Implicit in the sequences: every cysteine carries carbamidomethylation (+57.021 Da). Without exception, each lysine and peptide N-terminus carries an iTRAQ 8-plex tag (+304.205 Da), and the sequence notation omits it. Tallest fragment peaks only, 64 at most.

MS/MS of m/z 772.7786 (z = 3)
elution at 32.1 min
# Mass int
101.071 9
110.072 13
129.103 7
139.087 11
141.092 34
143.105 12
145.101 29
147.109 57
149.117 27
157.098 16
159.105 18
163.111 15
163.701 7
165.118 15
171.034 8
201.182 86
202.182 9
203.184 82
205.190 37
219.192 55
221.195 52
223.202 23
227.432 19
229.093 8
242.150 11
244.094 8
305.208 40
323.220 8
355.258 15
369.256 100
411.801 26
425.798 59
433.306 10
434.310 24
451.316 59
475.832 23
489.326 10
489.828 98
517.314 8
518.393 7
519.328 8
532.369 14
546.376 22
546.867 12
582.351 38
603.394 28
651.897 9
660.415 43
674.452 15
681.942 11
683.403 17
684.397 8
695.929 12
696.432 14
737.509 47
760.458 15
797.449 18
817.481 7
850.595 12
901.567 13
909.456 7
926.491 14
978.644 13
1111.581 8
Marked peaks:
451.316	y1 +K
582.351	y2 +M
683.403	y3 +T
797.449	y4 +N
926.491	y5 +E
1111.581	y7 +NA
737.509	b1 +K
369.256	b1++
850.595	b2 +I
425.798	b2++
978.644	b3 +Q
489.828	b3++
546.376	b4++ +I
603.394	b5++ +N
660.415	b6++ +N
695.929	b7++ +A
760.458	b8++ +E
817.481	b9++ +N
433.306	y1-H2O
909.456	y5-NH3
651.897	b6-NH3++
229.093	int. NN
242.150	int. IQ
244.094	int. EN
101.071	Imm-Q
696.432	b7++ iso1
Proposed peptide: KIQINNAENTMK, 0.90
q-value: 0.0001
From protein: Laminin subunit alpha-4 (LAMA4, A0A452FAG1)
Location: 336-347
Protein's organism: Capra hircus

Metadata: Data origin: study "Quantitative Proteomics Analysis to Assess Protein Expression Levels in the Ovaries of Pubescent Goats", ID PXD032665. Source species: Capra hircus. Conditions of this sample: strain: Anhui white goat; material: ovary; itraq mix: prepubertal and pubertal ovaries. Cleavage enzyme: trypsin. Instrument of acquisition: Q Exactive HF.